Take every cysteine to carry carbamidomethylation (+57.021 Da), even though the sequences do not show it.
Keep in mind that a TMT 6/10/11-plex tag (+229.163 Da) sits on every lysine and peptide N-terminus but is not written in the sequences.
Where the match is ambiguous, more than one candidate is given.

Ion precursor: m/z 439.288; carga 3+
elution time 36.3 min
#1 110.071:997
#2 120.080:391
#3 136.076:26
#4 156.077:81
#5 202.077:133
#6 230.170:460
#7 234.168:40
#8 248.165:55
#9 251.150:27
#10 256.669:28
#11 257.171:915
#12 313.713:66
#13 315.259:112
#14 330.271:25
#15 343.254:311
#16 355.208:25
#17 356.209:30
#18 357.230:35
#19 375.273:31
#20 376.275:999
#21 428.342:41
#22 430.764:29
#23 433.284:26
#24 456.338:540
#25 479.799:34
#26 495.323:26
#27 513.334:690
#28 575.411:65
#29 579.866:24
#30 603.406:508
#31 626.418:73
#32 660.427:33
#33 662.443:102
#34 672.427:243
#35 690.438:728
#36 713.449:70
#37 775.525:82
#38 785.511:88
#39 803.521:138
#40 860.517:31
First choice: ILFSLHK
Conf.: firm
Next best: none
Formula: C58[13C]8H108N12[15N]2O13 | Monoisotopic mass: 1314.8429 Da | Measured neutral mass: 1314.842 Da
Fragment annotation: 110.071 Imm-H, 120.080 Imm-F, 230.170 cleaved tag, 251.150 int. LH, 257.171 y2^2, 313.713 y3^2, 315.259 a1, 343.254 b1, 357.230 y4^2, 376.275 y1, 428.342 a2, 430.764 y5^2, 433.284 p-H2O^3, 456.338 b2, 495.323 y2-H2O, 513.334 y2, 575.411 a3, 603.406 b3, 626.418 y3, 662.443 a4, 672.427 b4-H2O, 690.438 b4, 713.449 y4, 775.525 a5, 785.511 b5-H2O, 803.521 b5, 860.517 y5

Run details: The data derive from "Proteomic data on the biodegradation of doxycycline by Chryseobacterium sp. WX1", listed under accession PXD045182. Sampled organism(s): Chryseobacterium sp. P567. Experimental condition: strain: WX1; material: cells; time: 24 h; medium: doxycycline degradation medium. Digestion was done with trypsin. The instrument was Orbitrap Exploris 480, and the fragmentation method was HCD.